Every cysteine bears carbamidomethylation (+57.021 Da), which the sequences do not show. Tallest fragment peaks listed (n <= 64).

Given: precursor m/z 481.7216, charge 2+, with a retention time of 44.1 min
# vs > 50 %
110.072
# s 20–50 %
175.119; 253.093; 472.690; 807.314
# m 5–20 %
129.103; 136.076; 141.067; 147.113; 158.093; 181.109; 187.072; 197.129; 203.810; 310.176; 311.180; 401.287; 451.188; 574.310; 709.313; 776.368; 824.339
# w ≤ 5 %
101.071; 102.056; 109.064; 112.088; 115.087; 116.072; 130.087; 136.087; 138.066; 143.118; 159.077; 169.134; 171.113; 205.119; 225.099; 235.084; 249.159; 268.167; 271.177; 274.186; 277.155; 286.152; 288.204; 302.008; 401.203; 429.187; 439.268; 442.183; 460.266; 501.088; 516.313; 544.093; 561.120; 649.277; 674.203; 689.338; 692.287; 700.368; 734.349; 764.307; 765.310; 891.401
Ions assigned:
175.119	y1+
776.368	y6+
574.310	y4+
158.093	y1-NH3+
187.072	b2+
159.077	a2+
274.186	y2+
689.338	y5+
891.401	y7+
460.266	y3+
112.088	immonium R-NH3
Hits:
  ADSDNWVR	90%
Backbone bonds with an ion: 7 of 7
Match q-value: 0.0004
From protein: Titin (TTN, Q8WZ42)
Precursor neutral mass: 961.429 Da

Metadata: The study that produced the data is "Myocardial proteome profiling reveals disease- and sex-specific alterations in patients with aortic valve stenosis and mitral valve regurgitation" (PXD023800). organism=Homo sapiens. The sample: run type: pooled QC; method: Q Exactive HF-X, label-free data-dependent acquisition, unfractionated. The protease here was trypsin. Fragment ions were generated by HCD.